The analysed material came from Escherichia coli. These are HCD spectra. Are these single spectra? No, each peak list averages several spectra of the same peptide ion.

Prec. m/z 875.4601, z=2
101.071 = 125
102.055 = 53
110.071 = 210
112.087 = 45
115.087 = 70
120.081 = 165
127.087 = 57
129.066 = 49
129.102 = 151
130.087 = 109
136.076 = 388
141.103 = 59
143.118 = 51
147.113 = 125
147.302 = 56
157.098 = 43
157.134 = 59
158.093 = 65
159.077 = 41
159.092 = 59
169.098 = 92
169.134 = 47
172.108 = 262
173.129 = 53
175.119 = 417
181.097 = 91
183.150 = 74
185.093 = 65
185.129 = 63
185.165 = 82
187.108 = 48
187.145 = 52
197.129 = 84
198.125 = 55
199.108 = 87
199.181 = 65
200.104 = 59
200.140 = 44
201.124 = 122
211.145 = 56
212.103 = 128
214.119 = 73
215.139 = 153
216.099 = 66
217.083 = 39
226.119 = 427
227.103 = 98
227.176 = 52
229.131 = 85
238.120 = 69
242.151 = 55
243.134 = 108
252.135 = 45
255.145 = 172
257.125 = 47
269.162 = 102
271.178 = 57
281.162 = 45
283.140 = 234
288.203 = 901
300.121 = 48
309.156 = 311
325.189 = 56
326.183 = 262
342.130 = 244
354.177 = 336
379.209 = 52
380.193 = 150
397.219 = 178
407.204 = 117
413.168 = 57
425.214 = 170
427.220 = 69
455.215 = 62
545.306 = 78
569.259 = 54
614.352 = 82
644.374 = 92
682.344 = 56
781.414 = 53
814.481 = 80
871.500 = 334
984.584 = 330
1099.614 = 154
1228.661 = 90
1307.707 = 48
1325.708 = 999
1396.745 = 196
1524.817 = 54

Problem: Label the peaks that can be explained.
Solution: 175.119 y_1, 288.203 y_2, 545.306 y_5, 644.374 y_6, 814.481 y_8, 871.500 y_9, 984.584 y_10, 1099.614 y_11, 1228.661 y_12, 1325.708 y_13, 1396.745 y_14, 1524.817 y_16, 129.066 b_2, 226.119 b_3, 283.140 b_4, 354.177 b_5, 425.214 b_6, 158.093 y_1-NH3, 271.178 y_2-NH3, 1307.707 y_13-H2O, 407.204 b_6-H2O, 101.071 a_2, 198.125 a_3, 255.145 a_4, 326.183 a_5, 397.219 a_6, 141.103 AP-CO internal, 169.098 AP internal, 199.108 PE-CO internal, 200.104 GAA internal, 212.103 GPG internal, 227.103 PE internal, 242.151 VAA internal, 342.130 PED internal, 413.168 APED internal, 455.215 PEDI internal, 569.259 PEDIGG internal, 102.055 imm. E, 112.087 imm. R-NH3

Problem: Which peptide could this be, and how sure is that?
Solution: AGPGAAPEDIGGIVAADLR
How sure: 0.99

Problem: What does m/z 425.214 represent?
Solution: At m/z 425.214: b_6, corresponding to the first 6 residues (AGPGAA), charge 1+.